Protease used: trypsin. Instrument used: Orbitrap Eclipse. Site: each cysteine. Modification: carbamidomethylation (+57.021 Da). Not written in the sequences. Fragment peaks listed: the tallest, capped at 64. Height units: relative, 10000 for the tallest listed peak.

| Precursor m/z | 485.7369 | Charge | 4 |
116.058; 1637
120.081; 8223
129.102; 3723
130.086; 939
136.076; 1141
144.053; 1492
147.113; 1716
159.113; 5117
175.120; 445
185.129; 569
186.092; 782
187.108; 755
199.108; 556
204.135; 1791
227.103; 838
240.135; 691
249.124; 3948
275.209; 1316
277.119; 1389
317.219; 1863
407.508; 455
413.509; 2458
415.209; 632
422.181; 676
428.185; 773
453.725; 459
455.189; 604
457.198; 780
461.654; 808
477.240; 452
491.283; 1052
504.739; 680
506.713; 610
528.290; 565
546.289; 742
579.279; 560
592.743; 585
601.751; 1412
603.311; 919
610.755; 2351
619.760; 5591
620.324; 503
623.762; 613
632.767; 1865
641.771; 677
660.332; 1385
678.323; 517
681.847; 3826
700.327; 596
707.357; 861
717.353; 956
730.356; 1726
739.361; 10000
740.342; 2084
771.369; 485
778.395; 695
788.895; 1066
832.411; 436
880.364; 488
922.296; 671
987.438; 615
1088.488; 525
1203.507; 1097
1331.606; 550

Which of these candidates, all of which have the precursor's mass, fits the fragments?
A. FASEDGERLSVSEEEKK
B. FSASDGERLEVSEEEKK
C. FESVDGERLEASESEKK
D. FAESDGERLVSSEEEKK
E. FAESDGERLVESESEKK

The answer is C, FESVDGERLEASESEKK. b and y ions matched in the spectrum: 2 for A, 2 for B, 11 for C, 2 for D and 5 for E.

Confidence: very strong
Peak identities:
| m/z | ion |
|---|---|
| 120.08 | Imm-F |
| 129.10 | y_1-H2O+ |
| 130.09 | y_1-NH3+ |
| 147.11 | y_1+ |
| 249.12 | a_2+ |
| 275.21 | y_2+ |
| 277.12 | b_2+ |
| 491.28 | y_4+ |
| 620.32 | y_5+ |
| 681.85 | y_12++ |
| 707.36 | y_6+ |
| 730.36 | y_13-H2O++ |
| 739.36 | y_13++ |
| 778.40 | y_7+ |
| 788.90 | y_14++ |
| 832.41 | y_15++ |